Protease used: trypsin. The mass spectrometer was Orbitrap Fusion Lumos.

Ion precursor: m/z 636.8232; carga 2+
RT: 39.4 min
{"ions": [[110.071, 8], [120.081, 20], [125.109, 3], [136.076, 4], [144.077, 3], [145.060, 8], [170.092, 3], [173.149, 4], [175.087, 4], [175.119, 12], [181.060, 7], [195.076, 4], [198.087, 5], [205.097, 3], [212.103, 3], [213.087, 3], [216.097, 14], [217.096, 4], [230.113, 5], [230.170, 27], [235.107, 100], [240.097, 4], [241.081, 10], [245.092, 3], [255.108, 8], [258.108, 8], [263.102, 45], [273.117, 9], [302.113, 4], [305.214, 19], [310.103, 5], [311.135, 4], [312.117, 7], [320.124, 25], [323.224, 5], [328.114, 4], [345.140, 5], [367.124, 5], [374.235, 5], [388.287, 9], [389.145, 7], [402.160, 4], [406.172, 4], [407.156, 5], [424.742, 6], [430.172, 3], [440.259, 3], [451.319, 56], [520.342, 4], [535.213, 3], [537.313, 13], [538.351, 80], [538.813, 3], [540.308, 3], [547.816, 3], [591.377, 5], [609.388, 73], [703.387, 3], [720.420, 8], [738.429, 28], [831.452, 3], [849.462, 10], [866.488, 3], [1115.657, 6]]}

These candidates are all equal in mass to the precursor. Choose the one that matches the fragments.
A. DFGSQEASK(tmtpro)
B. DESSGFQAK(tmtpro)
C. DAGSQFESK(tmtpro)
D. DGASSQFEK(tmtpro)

Select A (DFGSQEASK(tmtpro)).

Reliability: high, 99%
Fragment ions: [(451.32, "y1"), (538.35, "y2"), (609.39, "y3"), (738.43, "y4"), (866.49, "y5"), (263.10, "b2"), (320.12, "b3"), (407.16, "b4"), (535.21, "b5"), (520.34, "y2-H2O"), (591.38, "y3-H2O"), (720.42, "y4-H2O"), (849.46, "y5-NH3"), (424.74, "y5-H2O(2+)"), (245.09, "b2-H2O"), (302.11, "b3-H2O"), (389.15, "b4-H2O"), (235.11, "a2"), (145.06, "int GS"), (198.09, "int SQ-H2O"), (205.10, "int FG"), (216.10, "int SQ"), (230.11, "int QE-CO"), (240.10, "int QE-H2O"), (255.11, "int GSQ-H2O"), (258.11, "int QE"), (273.12, "int GSQ"), (345.14, "int SQE"), (402.16, "int GSQE"), (120.08, "immonium F"), (305.21, "whole tag")]